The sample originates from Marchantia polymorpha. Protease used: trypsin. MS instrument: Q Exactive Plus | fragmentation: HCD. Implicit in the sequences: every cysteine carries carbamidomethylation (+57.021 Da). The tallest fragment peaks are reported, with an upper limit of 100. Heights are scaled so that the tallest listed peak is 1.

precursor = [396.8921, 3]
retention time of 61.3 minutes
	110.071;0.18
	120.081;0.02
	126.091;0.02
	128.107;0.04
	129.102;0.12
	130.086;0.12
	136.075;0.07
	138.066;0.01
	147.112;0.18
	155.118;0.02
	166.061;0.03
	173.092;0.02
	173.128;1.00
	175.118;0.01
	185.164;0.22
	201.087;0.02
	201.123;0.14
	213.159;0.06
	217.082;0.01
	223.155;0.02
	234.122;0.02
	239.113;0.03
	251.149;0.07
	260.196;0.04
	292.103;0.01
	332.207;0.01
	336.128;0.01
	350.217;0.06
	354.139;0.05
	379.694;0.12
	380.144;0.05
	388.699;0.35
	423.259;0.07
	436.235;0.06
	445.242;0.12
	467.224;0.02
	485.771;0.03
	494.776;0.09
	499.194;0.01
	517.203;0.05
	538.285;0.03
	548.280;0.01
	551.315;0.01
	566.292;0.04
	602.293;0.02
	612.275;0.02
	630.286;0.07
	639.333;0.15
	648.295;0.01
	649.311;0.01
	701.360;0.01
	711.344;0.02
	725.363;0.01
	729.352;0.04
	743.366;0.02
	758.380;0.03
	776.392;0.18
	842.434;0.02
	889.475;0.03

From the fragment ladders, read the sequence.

Precursor neutral mass is 1187.654 Da (m/z 396.8921, charge state 3+).

Stepping through the y ions from the C-terminus, beginning from water plus a proton (19.018):
y1 147.112: +128.094 = K
y2 260.196: +113.084 = L/I
y3 423.259: +163.063 = Y
y4 538.285: +115.026 = D
y5 639.333: +101.048 = T
y6 776.392: +137.059 = H
y7 889.475: +113.083 = L/I
Beyond the last y ion, up to the whole peptide (MH+): 299.19 = a stretch of undetermined residues

Sequence with mass gaps: <gap 299.19>LHTDYLK. I and L are not distinguished.

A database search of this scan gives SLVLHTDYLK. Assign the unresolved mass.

299.19 = SLV (calculated 299.185)
Whole peptide: calculated 1187.655 Da, measured 1187.654.

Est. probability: 0.99
Assigned peaks: immonium H 110.071, y1-H2O 129.102, y1-NH3 130.086, immonium Y 136.075, y1 147.112, a2 173.128, int(LV-CO) 185.164, b2 201.123, int(LV) 213.159, int(TD) 217.082, int(LH-CO) 223.155, int(HT) 239.113, int(LH) 251.149, y2 260.196, int(HTD-H2O) 336.128, int(VLH) 350.217, int(HTD) 354.139, y6-H2O(2+) 379.694, int(TDY) 380.144, y6(2+) 388.699, y3 423.259, y7-H2O(2+) 436.235, y7(2+) 445.242, int(LHTD) 467.224, y8-H2O(2+) 485.771, y8(2+) 494.776, int(HTDY) 517.203, y4 538.285, y9(2+) 551.315, y5 639.333, y6-H2O 758.380, y6 776.392, y7 889.475